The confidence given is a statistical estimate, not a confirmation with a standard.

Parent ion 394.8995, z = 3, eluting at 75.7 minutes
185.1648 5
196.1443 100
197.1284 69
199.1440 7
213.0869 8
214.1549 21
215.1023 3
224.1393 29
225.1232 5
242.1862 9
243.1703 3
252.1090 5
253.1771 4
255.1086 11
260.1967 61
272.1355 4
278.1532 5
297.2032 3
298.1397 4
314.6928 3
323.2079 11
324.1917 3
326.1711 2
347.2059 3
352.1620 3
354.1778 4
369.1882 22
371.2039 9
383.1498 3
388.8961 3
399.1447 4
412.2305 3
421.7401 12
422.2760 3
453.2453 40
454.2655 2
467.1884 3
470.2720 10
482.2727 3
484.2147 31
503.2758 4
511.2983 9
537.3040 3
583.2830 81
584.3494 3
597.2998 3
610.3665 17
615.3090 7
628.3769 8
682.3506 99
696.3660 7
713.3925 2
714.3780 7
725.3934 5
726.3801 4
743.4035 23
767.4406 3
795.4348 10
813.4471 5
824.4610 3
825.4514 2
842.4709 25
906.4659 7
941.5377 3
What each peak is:
260.1967: y2
628.3769: y5
314.6928: y5++
743.4035: y6
842.4709: y7
421.7401: y7++
941.5377: y8
242.1862: y2-H2O
243.1703: y2-NH3
454.2655: y4-H2O
610.3665: y5-H2O
725.3934: y6-H2O
726.3801: y6-NH3
824.4610: y7-H2O
825.4514: y7-NH3
224.1393: b2-H2O
225.1232: b2-NH3
323.2079: b3-H2O
324.1917: b3-NH3
422.2760: b4-H2O
537.3040: b5-H2O
347.2059: b6-H2O++
906.4659: b8-NH3
453.2453: b8-H2O++
214.1549: a2
388.8961: precursor-H2O+++
326.1711: internal PDL
369.1882: internal DRP
371.2039: internal VDR
470.2720: internal VVDR
482.2727: internal RPDL
484.2147: internal DRPD
Leading candidate: QIVVDRPDLK
Conf.: high
Molecular formula: C52H91N15O16
Calculated monoisotopic mass: 1181.6768 Da
Mass error: -0.1 ppm
Cleavages seen: 5 of 9
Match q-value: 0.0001
Protein's organism: Chlorobaculum tepidum
Observed mass: 1181.677 Da
Residues whose order the peaks leave open: Q1-I2, R6-D8, L9-K10

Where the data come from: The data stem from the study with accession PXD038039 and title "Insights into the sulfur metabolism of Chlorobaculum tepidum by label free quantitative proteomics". Organism of origin: Chlorobaculum tepidum TLS. The sample: material: whole cell lysate; time: 20 hours post incubation. Cleaved with trypsin. Fragmentation: HCD.